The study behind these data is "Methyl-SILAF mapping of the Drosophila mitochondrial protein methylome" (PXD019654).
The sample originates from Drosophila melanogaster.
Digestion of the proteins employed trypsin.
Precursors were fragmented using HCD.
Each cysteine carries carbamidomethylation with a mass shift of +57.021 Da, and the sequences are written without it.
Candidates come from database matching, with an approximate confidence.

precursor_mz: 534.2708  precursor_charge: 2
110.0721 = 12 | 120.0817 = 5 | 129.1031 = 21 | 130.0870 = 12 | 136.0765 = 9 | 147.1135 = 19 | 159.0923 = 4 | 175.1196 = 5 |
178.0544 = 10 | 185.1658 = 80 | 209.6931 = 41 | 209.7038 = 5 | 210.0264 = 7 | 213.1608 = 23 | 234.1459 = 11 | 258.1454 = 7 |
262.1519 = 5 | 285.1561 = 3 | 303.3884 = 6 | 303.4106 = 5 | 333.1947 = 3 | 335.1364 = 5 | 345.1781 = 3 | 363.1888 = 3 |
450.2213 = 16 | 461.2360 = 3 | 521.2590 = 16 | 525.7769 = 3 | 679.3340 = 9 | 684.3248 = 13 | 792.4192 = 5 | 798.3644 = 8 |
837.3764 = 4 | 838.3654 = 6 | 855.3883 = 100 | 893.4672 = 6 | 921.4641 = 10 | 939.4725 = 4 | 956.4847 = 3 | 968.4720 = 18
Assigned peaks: {"855.39": "y8", "185.17": "a2", "213.16": "b2", "129.10": "y1-H2O", "147.11": "y1", "968.47": "y9", "521.26": "y5", "450.22": "y4", "684.32": "y6", "130.09": "y1-NH3", "234.15": "y2", "136.08": "imm(Y)", "798.36": "y7", "838.37": "y8-NH3", "335.14": "internal-GNY", "837.38": "y8-H2O", "285.16": "internal-LGN", "345.18": "y3-H2O", "363.19": "y3"}
Shortlist:
1) VLGNYASESK	90%
Formula: C46H74N12O17
Precursor error: -2.3 ppm
Explained intensity: 70%
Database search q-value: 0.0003
Measured neutral mass: 1066.527 Da